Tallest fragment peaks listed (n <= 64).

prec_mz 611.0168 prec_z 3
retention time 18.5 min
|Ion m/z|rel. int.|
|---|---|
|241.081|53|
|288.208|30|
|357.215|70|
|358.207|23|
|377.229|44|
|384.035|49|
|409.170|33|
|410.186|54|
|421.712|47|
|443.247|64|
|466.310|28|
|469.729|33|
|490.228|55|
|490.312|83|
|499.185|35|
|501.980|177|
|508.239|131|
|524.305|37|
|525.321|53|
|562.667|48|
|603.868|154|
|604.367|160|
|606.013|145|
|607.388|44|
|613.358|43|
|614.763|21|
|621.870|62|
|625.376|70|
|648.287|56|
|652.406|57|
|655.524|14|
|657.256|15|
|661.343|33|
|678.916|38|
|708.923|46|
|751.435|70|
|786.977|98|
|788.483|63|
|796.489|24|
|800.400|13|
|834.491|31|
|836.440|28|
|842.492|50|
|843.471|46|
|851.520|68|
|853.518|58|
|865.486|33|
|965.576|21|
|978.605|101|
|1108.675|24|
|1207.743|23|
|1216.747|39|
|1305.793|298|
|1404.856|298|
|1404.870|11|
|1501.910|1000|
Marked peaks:
1501.910 y14
1305.793 y12
1404.856 y13
604.367 y11²⁺ 13C
603.868 y11²⁺
508.239 b5-H2O
978.605 y9
786.977 y15²⁺
357.215 internal VEK
625.376 y6
652.406 internal PVVVEK
241.081 b2-H2O
842.492 y16-H2O²⁺
377.229 y7²⁺
524.305 internal PVVVE
409.170 b4-H2O
358.207 y3
Plausible peptides:
  EEAPVVVEKPKPAVNPK: firm, 99%
Modified residues: none
Elemental formula: C83H139N21O25
Calculated monoisotopic mass: 1830.0251 Da
Explained intensity: 59%
Cleavages seen: 9 of 16
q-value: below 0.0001
Observed mass: 1830.029 Da
Residues the ladder does not order: V7-E8, K9-P10, P12-V14, N15-K17

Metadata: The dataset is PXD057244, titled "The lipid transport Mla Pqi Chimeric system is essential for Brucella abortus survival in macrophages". The specimen is from Brucella abortus. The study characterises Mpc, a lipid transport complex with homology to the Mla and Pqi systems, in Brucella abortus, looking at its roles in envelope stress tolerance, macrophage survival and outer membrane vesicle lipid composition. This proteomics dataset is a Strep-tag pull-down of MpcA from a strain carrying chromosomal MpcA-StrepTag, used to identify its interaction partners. Cells lysed with DDM buffer and sonicated; avidin blocking; MpcA-StrepTag affinity purification on MagStrep XT beads; FASP tryptic digestion; LC-MS/MS on a timsTOF Pro. The sample: material: cell lysate; extract: Strep-tag affinity pull-down of MpcA (MagStrep XT beads). The sample was digested using trypsin. For these measurements the instrument was timsTOF Pro.